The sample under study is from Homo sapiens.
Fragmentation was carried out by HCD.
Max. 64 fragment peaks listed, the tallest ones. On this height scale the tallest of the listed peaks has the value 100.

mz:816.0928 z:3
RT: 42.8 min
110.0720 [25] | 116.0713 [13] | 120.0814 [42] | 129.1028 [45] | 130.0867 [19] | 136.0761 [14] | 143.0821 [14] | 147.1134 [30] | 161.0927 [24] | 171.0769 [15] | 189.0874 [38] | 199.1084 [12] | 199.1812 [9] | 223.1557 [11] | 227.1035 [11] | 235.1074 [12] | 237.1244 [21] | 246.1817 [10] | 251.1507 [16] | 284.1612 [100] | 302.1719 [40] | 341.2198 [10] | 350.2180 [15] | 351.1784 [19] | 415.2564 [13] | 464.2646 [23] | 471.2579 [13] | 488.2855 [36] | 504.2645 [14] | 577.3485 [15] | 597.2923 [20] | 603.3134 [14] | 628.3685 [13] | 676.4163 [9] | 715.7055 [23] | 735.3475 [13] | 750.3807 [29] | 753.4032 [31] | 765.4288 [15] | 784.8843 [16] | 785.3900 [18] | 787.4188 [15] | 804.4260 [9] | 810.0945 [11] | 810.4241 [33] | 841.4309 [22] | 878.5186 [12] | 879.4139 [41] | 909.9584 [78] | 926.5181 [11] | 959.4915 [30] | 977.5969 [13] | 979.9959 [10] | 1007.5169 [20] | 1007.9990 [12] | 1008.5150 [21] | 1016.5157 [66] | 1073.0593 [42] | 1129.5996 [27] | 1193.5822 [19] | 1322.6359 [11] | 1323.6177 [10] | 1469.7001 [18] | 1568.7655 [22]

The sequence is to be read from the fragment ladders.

The precursor at m/z 816.0928 with charge 3+ has a neutral mass of 2445.257 Da.

y series, read from the C-terminus, beginning at water plus a proton (19.018):
y1 147.1134: +128.0956 = K
y2 246.1817: +99.0683 = V
y4 488.2855: +242.1038 = a gap (could be N + Q, in either order)
y5 603.3134: +115.0279 = D
y6 750.3807: +147.0673 = F
y7 879.4139: +129.0332 = E
y8 1007.5169: +128.1030 = K
y 1193.5822: +186.0653 = a gap (could be W, or A + D, or E + G, in either order)
y 1322.6359: +129.0537 = E
y 1469.7001: +147.0642 = F
y 1568.7655: +99.0654 = V
From the last y ion to the whole peptide (MH+): 877.50 = residues left unassigned

b series from the N-terminal end, starting value H+ (1.007):
b2 189.0874: +188.0801 = a gap (could be G + M, or S + T, in either order)
b3 302.1719: +113.0845 = L/I
b4 415.2564: +113.0845 = L/I
b6 628.3685: +213.1121 = a gap (could be G + R, or N + V, in either order)
b7 765.4288: +137.0603 = H
b8 878.5186: +113.0898 = L/I

These steps get as far as [188.0801 Da]LL[213.1121 Da]HLVFE[186.0653 Da]KEFD[242.1038 Da]VK, leaving the gaps open. Read L as L or I.

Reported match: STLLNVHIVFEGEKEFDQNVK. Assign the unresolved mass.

ST accounts for the 188.0801 gap (calc. 188.080).
NV accounts for the 213.1121 gap (calc. 213.111).
GE accounts for the 186.0653 gap (calc. 186.064).
QN accounts for the 242.1038 gap (calc. 242.102).
The whole peptide comes to 2445.254 Da, against 2445.257 measured.

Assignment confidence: very high, 99%
Fragment annotation:
| m/z | ion |
|---|---|
| 284.16 | b3-H2O |
| 909.96 | y15^2+ |
| 1016.52 | y17^2+ |
| 129.10 | y1-H2O |
| 120.08 | F immonium |
| 1073.06 | y18^2+ |
| 879.41 | y7 |
| 302.17 | b3 |
| 189.09 | b2 |
| 488.29 | y4 |
| 810.42 | precursor-NH3^3+ |
| 753.40 | y19^3+ |
| 959.49 | y16^2+ |
| 147.11 | y1 |
| 750.38 | y6 |
| 1129.60 | y19^2+ |
| 110.07 | H immonium |
| 161.09 | a2 |
| 715.71 | y18^3+ |
| 464.26 | int(LNVH) |
| 841.43 | y14^2+ |
| 1568.77 | y13 |
| 1008.52 | y8 isotope |
| 597.29 | y10^2+ |
| 1007.52 | y8 |
| 351.18 | int(NVH) |
| 130.09 | y1-NH3 |
| 1193.58 | y10 |
| 1469.70 | y12 |
| 785.39 | y13^2+ isotope |
| 251.15 | int(HI) |
| 784.88 | y13^2+ |
| 171.08 | b2-H2O |
| 350.22 | int(VHI) |
| 765.43 | b7 |
| 603.31 | y5 |
| 504.26 | y8^2+ |
| 735.35 | y12^2+ |
| 628.37 | b6 |
| 415.26 | b4 |
| 471.26 | y4-NH3 |
| 878.52 | b8 |
| 1008.00 | y17-NH3^2+ |
| 223.16 | int(HI-CO) |
| 810.09 | precursor-H2O^3+ |
| 1322.64 | y11 |
| 980.00 | b17^2+ |
| 246.18 | y2 |
| 341.22 | int(LLN) |